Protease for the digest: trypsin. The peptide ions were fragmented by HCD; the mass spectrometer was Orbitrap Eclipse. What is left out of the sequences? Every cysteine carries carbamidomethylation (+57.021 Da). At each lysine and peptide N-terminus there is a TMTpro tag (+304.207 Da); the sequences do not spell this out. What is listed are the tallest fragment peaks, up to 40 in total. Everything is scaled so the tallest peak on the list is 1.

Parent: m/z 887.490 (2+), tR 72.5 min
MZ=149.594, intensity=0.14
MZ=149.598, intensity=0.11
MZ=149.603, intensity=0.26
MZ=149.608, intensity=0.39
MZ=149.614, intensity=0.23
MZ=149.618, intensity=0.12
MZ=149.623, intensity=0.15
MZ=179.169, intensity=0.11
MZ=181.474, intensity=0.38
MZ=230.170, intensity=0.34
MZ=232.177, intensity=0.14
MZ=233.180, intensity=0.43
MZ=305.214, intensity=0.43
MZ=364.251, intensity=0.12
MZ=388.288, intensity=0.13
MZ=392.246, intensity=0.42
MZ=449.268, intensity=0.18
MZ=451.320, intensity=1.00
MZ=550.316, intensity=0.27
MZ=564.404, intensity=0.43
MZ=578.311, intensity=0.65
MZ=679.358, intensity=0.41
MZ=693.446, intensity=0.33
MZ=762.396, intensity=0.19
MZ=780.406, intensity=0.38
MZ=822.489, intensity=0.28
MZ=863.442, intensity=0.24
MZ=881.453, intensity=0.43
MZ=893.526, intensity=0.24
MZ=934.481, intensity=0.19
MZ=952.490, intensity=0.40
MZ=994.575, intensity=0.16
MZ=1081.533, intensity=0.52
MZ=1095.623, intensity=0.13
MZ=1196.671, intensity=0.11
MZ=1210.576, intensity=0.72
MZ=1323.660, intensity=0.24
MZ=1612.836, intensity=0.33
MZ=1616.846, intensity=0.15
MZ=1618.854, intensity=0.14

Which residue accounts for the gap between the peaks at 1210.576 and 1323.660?
Gap of 113.084 observed, consistent with residue mass 113.084 for leucine or isoleucine (L/I).

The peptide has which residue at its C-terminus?
Residue: lysine (K).

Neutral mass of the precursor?
1772.965 Da, from (m/z − 1.00728) × 2.

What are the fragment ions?
y1 451.320, b9 1210.576, b3 578.311, b8 1081.533, y2 564.404, cleaved tag 305.214, b6 881.453, b1 392.246, b4 679.358, b7 952.490, b5 780.406, y3 693.446, y4 822.489, a3 550.316, y5 893.526, b10 1323.660, b6-18 863.442, b7-18 934.481, b5-18 762.396, b2 449.268, y6 994.575, y7 1095.623, a1 364.251, y8 1196.671

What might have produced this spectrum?
SGETTTAEEIK
Match confidence: near certain

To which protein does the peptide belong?
Medium-chain acyl-CoA ligase ACSF2, mitochondrial (Acsf2, Q8VCW8, Mus musculus), residues 560 to 570.

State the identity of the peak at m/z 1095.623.
The peak at m/z 1095.623 is the ion y7, which here means the last 7 residues (TTAEEIK), charge 1+.

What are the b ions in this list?
b1, b2, b3, b4, b5, b6, b7, b8, b9 and b10.